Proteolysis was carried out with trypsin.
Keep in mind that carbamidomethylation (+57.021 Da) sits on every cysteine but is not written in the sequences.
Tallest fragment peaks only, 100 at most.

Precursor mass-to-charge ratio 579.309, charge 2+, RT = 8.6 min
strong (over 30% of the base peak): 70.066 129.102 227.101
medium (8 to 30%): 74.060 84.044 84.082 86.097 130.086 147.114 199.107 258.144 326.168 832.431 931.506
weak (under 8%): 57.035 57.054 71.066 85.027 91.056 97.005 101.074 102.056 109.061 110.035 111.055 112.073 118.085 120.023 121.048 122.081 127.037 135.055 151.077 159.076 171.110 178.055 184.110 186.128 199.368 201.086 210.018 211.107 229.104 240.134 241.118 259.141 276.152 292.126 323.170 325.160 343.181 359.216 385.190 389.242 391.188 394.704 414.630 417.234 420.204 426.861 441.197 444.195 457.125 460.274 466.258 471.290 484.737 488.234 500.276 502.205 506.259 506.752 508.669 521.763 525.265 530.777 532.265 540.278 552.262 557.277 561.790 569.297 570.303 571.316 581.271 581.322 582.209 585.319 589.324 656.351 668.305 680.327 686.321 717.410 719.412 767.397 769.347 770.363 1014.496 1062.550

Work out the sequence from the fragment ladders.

The precursor's neutral mass is 1156.603 Da, given m/z 579.309 and charge 2+.

y series read C-terminus first; origin at water plus a proton (19.018):
y1 147.114: +128.096 = K
y2 276.152: +129.038 = E
y3 389.242: +113.090 = L/I
y4 460.274: +71.032 = A
y5 589.324: +129.050 = E
y6 717.410: +128.086 = K
y7 832.431: +115.021 = D
y8 931.506: +99.075 = V
Final y -> MH+: 226.10 = a gap that fits E + P (order open)

Stepping through the b ions from the N-terminus, beginning from a proton (1.007):
b2 227.101: +226.094 = a gap that fits E + P (order open)
b3 326.168: +99.067 = V
b4 441.197: +115.029 = D
b5 569.297: +128.100 = K

These steps get as far as {226.094}VDKEALEK, leaving the gaps open. Mass does not tell L from I, so L stands for either.

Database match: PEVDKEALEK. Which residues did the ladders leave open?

226.094 Da is PE, whose residues add up to 226.095.
The peptide's calculated mass is 1156.598 Da.

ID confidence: high
Ions assigned:
mz,ion
70.066,immonium P
227.101,b(2)
129.102,y(1)-H2O
199.107,a(2)
130.086,y(1)-NH3
84.082,immonium K-NH3
147.114,y(1)
931.506,y(8)
258.144,y(2)-H2O
86.097,immonium L/I
326.168,b(3)
832.431,y(7)
84.044,immonium E-H2O
276.152,y(2)
441.197,b(4)
530.777,y(9)^2+
460.274,y(4)
717.410,y(6)
201.086,int. EA
570.303,precursor-H2O^2+
359.216,y(6)^2+
680.327,b(6)-H2O
389.242,y(3)
466.258,y(8)^2+
571.316,y(5)-H2O
385.190,b(7)^2+
589.324,y(5)
102.056,immonium E
569.297,b(5)
552.262,b(5)-NH3
506.259,b(9)^2+